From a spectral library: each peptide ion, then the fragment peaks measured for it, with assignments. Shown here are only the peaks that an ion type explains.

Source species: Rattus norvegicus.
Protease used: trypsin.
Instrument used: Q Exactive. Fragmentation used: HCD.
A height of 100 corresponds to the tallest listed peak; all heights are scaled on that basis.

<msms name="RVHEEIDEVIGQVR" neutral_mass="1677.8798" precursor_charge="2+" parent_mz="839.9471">
<mz>157.1082 175.1194 256.1776 257.1604 267.1090 459.2682 522.2795 671.4147 800.4651 831.4400 879.4334 1008.4710 1028.5760 1107.5414 1157.6090 1220.6279 1423.7135 1522.7812</mz>
<I>13 61 15 16 16 13 19 21 100 98 80 30 20 16 29 21 17 17</I>
<ann>"y1-H2O" "y1" "b2" "y2-NH3" "int. HE" "y4" "b4" "y6" "y7" "precursor-NH3²⁺" "b7" "b8" "y9" "b9" "y10" "b10" "y12" "y13"</ann>
</msms>
Conf.: very high

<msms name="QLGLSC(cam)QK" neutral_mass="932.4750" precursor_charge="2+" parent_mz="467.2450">
<mz>143.1175 147.1125 171.1133 214.1551 224.1393 225.1238 242.1496 248.0702 257.1628 258.1435 275.1710 281.1609 435.1992 458.2379 505.2049 522.2331 635.3167 692.3391 769.3618 805.4199</mz>
<I>28 27 11 42 18 21 11 10 11 33 18 8 22 27 14 100 9 98 6 10</I>
<ann>"int. LG-CO" "y1" "int. LG" "a2" "b2-H2O" "b2-NH3" "b2" "int. SC(cam)" "y2-H2O" "y2-NH3" "y2" "b3-H2O" "y3" "precursor-H2O²⁺" "y4-NH3" "y4" "y5" "y6" "b7-H2O" "y7"</ann>
</msms>
Conf.: very high

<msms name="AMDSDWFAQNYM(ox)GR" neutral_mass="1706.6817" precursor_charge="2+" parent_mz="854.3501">
<mz>159.0917 175.0900 175.1179 185.0561 203.0660 203.0854 232.1401 247.0751 302.1133 306.1608 315.1777 318.1154 334.1092 334.1531 379.1769 389.1428 405.1441 449.1329 478.2402 502.1615 504.1733 520.1621 542.2425 592.2849 656.2806 678.2509 706.2494 720.3438 767.3144 784.3364 791.3780 838.3545 938.4445 985.4193 1002.4440 1124.5294 1188.5168 1239.5500 1303.5424 1326.5903 1390.5947 1505.6124</mz>
<I>57 81 26 8 14 45 35 17 14 12 10 27 7 9 21 21 10 13 14 21 11 23 25 24 45 11 14 39 14 45 90 8 85 7 100 45 41 17 12 10 16 20</I>
<ann>"imm(W)" "a2" "y1" "int. DS-H2O" "int. DS" "b2" "y2" "int. MD" "int. DW" "int. WF-CO" "y3-CH4SO" "b3" "int. MDS" "int. WF" "y3" "int. SDW" "b4" "int. MDSD" "y4-CH4SO" "b5-H2O" "int. DSDW" "b5" "y4" "y5-CH4SO" "y5" "a6" "b6" "y6-CH4SO" "y6-NH3" "y6" "y7-CH4SO" "y7-NH3" "y8-CH4SO" "y8-NH3" "y8" "y9-CH4SO" "y9" "y10-CH4SO" "y10" "y11-CH4SO" "y11" "y12"</ann>
</msms>
Conf.: very high